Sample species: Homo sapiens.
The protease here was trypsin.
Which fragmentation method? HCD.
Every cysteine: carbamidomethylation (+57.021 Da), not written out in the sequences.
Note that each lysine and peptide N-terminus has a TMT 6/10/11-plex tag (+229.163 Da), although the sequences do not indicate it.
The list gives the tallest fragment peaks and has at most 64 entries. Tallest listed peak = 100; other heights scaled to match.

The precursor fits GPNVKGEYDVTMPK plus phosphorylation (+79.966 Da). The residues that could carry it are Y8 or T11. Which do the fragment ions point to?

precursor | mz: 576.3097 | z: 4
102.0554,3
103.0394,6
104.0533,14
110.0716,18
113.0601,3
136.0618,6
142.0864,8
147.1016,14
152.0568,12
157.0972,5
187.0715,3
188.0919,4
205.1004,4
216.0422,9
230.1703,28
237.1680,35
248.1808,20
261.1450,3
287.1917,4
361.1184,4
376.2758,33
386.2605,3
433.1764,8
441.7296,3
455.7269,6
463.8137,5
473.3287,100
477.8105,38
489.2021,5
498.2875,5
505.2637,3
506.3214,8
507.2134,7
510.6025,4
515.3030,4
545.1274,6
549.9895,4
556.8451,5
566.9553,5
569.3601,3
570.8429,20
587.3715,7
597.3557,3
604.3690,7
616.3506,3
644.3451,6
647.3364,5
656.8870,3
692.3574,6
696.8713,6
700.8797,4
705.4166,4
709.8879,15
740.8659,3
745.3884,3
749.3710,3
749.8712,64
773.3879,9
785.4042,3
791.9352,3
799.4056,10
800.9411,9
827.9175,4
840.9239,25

What is seen for b8 2+ at 692.3574, b9 2+ at 749.8712 and b10 2+ at 799.4056 fits Y8 and does not fit T11. Site assignment: Y8 (GPNVKGEY[+79.9663]DVTMPK).

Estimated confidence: 99%
Ion assignments: y1 376.2758 | y2 473.3287 | y2 2+ 237.1680 | y3 604.3690 | y4 705.4166 | b1 287.1917 | b3 498.2875 | b4 597.3557 | b5 2+ 477.8105 | b6 2+ 506.3214 | b7 2+ 570.8429 | b8 2+ 692.3574 | b9 2+ 749.8712 | b10 2+ 799.4056 | b9-H2O 2+ 740.8659 | b11-H2O 2+ 840.9239 | a4 569.3601 | int GE 187.0715 | int GEY[+79.9663]D 545.1274 | imm E 102.0554 | imm M 104.0533 | imm Y(ph) 216.0422 | intact tag 230.1703